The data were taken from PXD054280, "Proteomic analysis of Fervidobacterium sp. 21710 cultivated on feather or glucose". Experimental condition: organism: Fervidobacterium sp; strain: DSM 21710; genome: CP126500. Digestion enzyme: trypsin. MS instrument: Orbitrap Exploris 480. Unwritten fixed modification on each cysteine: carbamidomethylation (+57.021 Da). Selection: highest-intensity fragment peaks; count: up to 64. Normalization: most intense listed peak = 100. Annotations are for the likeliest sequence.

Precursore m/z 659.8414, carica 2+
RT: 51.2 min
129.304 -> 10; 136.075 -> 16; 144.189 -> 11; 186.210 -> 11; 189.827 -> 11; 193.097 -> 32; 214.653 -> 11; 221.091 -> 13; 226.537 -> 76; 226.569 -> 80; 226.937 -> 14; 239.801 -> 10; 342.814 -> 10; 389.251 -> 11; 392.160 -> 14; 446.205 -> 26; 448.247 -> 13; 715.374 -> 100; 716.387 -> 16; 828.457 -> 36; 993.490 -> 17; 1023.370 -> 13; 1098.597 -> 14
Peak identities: 136.075 (immonium Y), 193.097 (a2), 221.091 (b2), 389.251 (y3), 392.160 (b4), 715.374 (y6), 828.457 (y7), 1098.597 (y10)
Ranked matches: {"GYNGVIPNDTLR": "fairly confident, 90%"}
Modified residues: none; Theoretical neutral mass: 1317.6677 Da; Matched intensity: 42%; Bond coverage: 5 of 11; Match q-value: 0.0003